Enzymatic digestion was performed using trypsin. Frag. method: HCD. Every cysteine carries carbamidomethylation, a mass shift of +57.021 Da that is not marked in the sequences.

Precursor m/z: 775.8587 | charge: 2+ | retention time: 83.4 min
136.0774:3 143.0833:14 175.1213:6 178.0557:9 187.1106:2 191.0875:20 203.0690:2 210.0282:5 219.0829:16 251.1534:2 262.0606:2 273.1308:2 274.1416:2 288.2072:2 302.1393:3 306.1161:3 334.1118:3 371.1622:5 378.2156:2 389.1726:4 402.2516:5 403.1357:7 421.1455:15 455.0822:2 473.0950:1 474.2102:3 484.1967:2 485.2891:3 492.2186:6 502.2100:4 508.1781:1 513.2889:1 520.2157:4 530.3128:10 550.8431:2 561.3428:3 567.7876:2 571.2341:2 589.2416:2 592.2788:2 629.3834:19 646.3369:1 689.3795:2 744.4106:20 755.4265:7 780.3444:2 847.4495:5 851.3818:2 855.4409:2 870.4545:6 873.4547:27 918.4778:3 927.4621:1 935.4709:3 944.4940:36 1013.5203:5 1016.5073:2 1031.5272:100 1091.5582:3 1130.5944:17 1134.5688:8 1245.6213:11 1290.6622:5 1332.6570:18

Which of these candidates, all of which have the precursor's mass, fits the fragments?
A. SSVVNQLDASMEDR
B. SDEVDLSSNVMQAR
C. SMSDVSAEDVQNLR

Answer: C
Matches (b and y ions) = 2 for A, 2 for B and 16 for C.

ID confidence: 99%
Peak identities: 175.1213 y1 | 187.1106 internal VS | 191.0875 a2 | 203.0690 internal SD | 219.0829 b2 | 288.2072 y2 | 302.1393 internal SDV | 306.1161 b3 | 334.1118 internal MSD | 389.1726 internal SDVS | 402.2516 y3 | 403.1357 b4-18 | 421.1455 b4 | 492.2186 a5 | 513.2889 y4-17 | 520.2157 b5 | 530.3128 y4 | 589.2416 b6-18 | 629.3834 y5 | 744.4106 y6 | 855.4409 y7-18 | 873.4547 y7 | 927.4621 y8-17 | 944.4940 y8 | 1013.5203 y9-18 | 1031.5272 y9 | 1130.5944 y10 | 1245.6213 y11 | 1332.6570 y12